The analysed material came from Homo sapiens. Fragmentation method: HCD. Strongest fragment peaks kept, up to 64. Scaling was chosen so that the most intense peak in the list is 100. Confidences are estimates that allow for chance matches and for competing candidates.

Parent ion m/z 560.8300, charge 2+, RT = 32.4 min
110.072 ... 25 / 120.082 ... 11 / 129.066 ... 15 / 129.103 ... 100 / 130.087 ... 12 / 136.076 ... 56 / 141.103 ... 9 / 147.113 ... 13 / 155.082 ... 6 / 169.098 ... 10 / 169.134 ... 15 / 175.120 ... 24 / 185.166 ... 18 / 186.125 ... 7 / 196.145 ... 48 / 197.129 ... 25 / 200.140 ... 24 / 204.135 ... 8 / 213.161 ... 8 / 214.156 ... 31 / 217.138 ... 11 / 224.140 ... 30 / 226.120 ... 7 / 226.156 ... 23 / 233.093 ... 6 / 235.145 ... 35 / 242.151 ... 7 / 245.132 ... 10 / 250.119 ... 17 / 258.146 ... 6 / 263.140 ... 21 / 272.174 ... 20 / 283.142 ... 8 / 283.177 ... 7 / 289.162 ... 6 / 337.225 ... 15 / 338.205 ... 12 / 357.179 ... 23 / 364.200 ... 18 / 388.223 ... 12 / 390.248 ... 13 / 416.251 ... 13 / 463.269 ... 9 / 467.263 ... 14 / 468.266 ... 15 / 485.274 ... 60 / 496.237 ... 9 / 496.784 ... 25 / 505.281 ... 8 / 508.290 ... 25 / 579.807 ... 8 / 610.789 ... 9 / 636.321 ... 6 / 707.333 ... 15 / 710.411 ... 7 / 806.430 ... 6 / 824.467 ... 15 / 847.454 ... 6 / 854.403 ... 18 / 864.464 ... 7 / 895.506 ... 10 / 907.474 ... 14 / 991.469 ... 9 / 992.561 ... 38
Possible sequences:
1. KPAGGPKPPSGK: 99%
Modified residues: none; Theoretical neutral mass: 1119.6400 Da; Matched intensity: 34%; Backbone bonds with an ion: 8 of 11; From protein: T-complex protein 1 subunit theta (CCT8, P50990); Protein positions: 528-539; Order not fixed by the main ion series: G4-P6, P9-S10
Marked peaks: 129.10 y1-H2O; 130.09 y1-NH3; 147.11 y1; 186.13 y2-H2O; 204.14 y2; 226.12 internal PAG; 226.16 b2; 283.14 internal PAGG; 283.18 internal GPK; 388.22 y4; 467.26 y5-H2O; 485.27 y5; 496.78 y11^2+; 508.29 b6; 824.47 y9; 895.51 y10; 992.56 y11